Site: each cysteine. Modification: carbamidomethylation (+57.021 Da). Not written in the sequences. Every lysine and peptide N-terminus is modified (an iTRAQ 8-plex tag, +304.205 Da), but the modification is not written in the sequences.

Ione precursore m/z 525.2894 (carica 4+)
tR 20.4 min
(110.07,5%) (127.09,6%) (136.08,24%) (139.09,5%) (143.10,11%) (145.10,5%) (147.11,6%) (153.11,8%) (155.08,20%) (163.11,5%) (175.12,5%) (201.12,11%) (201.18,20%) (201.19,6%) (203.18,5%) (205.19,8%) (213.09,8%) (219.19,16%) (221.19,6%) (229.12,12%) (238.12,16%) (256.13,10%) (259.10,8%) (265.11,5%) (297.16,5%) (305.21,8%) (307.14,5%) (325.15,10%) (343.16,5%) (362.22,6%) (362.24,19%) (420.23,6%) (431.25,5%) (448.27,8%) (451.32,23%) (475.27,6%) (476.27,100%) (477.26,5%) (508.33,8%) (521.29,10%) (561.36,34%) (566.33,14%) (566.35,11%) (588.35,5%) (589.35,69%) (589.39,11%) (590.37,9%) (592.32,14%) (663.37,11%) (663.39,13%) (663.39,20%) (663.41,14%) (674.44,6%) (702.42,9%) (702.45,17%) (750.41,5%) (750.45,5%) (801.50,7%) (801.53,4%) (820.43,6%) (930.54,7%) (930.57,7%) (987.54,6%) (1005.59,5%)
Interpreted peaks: b2 (476.27), b3 (589.35), a3 (561.36), imm(Y) (136.08), y1 (451.32), y3 (663.39), int(PG) (155.08), b1 (362.24), b4 (702.45), int(PGT-H2O) (238.12), int(VE) (229.12), int(VE-CO) (201.12), y2 (566.35), int(PGT) (256.13), a2 (448.27), int(PD) (213.09), b5 (801.50), b6 (930.57), int(PG-CO) (127.09), y7-H2O (987.54), a4 (674.44), y4 (750.41), y7 (1005.59), int(PGTS) (343.16)
Peptide call: GNLIVEYPGTSPDK
Conf.: near certain
Elemental formula: C80[13C]14H152N22[15N]2O29 | Theoretical neutral mass: 2097.1567 Da | Share of listed intensity explained: 58% | Cleavages seen: 11 of 13 | Taxon: Arachis hypogaea

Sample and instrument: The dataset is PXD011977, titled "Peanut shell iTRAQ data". The material is from Arachis hypogaea. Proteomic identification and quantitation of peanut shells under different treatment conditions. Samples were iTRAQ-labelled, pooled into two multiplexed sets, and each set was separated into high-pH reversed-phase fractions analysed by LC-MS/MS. Recorded for this sample: run type: fraction series; material: shell; extract: high-pH reversed-phase peptide fraction; itraq channels: mixed treatment conditions. The peptides come from proteins digested with trypsin. Data were collected on TripleTOF 5600.